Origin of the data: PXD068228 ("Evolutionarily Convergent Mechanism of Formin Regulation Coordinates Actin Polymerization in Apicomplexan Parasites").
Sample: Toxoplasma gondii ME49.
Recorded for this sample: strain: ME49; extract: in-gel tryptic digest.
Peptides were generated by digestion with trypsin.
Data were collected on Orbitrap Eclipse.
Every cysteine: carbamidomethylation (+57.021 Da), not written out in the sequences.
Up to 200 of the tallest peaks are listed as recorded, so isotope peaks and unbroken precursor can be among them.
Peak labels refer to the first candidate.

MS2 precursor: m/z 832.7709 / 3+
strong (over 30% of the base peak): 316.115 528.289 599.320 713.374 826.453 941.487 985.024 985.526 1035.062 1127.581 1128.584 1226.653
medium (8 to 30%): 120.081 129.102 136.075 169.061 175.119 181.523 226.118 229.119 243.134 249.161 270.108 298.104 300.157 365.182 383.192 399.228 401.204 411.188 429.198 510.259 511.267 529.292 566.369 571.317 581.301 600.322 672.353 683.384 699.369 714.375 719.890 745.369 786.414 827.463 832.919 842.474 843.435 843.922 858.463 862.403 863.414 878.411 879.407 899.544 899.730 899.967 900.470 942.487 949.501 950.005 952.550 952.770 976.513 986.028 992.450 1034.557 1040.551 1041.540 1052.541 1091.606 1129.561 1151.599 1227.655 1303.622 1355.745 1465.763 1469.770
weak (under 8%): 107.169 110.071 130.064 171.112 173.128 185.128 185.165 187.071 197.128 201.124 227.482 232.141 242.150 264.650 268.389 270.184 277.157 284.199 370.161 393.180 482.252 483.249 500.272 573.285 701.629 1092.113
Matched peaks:
| m/z | ion |
|---|---|
| 175.12 | y1 |
| 232.14 | y2 |
| 528.29 | y5 |
| 264.65 | y5^2+ |
| 599.32 | y6 |
| 713.37 | y7 |
| 826.45 | y8 |
| 941.49 | y9 |
| 1040.55 | y10 |
| 1127.58 | y11 |
| 1226.65 | y12 |
| 1469.77 | y14 |
| 843.44 | y16^2+ |
| 899.97 | y17^2+ |
| 1034.56 | y20^2+ |
| 187.07 | b2 |
| 316.12 | b3 |
| 429.20 | b4 |
| 949.50 | b18^2+ |
| 985.02 | b19^2+ |
| 169.06 | b2-18 |
| 298.10 | b3-18 |
| 411.19 | b4-18 |
| 510.26 | b5-18 |
| 581.30 | b6-18 |
| 401.20 | a4 |
| 171.11 | int(VA) |
| 201.12 | int(ID-28) |
| 226.12 | int(PQ) |
| 229.12 | int(ID) |
| 243.13 | int(EL) |
| 270.18 | int(VAV) |
| 284.20 | int(LVA) |
| 300.16 | int(GEL) |
| 399.23 | int(GELV) |
| 511.27 | b5-18 M+1 |
| 529.29 | y5 M+1 |
| 600.32 | y6 M+1 |
| 714.38 | y7 M+1 |
| 827.46 | y8 M+1 |
| 900.47 | y17^2+ M+1 |
| 942.49 | y9 M+1 |
| 985.53 | b19^2+ M+1 |
| 986.03 | b19^2+ M+2 |
| 1035.06 | y20^2+ M+1 |
| 1128.58 | y11 M+1 |
| 1227.66 | y12 M+1 |
Interpretation: EGELVAVIDTDKVSVDINAPQAGR
Probability: 0.99
Not ruled out: none
Modified residues: none
Formula: C106H178N30O39
Precursor mass error: +1.7 ppm
Intensity explained: 65%
Protein: dihydrolipoyllysine-residue succinyltransferase (TGME49_219550, A0A125YJF1)
Protein's organism: Toxoplasma gondii
Measured neutral mass: 2495.291 Da
Order not shown by the fragments: E1-G2, V5-V7, D9-T10, D11-K12, P20-A22